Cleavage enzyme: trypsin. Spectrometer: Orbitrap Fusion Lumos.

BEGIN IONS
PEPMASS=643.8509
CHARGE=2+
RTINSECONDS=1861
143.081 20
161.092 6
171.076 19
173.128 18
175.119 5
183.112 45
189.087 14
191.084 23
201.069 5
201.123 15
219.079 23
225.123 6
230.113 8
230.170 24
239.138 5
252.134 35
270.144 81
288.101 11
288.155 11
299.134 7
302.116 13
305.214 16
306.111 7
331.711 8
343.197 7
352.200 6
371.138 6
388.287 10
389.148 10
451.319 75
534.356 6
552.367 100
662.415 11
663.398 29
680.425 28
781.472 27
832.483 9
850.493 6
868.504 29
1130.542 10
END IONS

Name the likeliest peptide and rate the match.
VTSMSTQTK(tmtpro) (prob. 0.99)

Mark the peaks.
161.092: internal TS-CO, 171.076: internal TS-H2O, 173.128: a2+, 183.112: b2-H2O+, 189.087: internal TS, 191.084: internal SM-CO, 201.069: internal SM-H2O, 201.123: b2+, 219.079: internal SM, 230.113: internal TQ, 270.144: b3-H2O+, 288.101: internal SMS-H2O, 288.155: b3+, 305.214: whole tag, 306.111: internal SMS, 451.319: y1+, 534.356: y2-H2O+, 552.367: y2+, 662.415: y3-H2O+, 663.398: y3-NH3+, 680.425: y3+, 781.472: y4+, 850.493: y5-H2O+, 868.504: y5+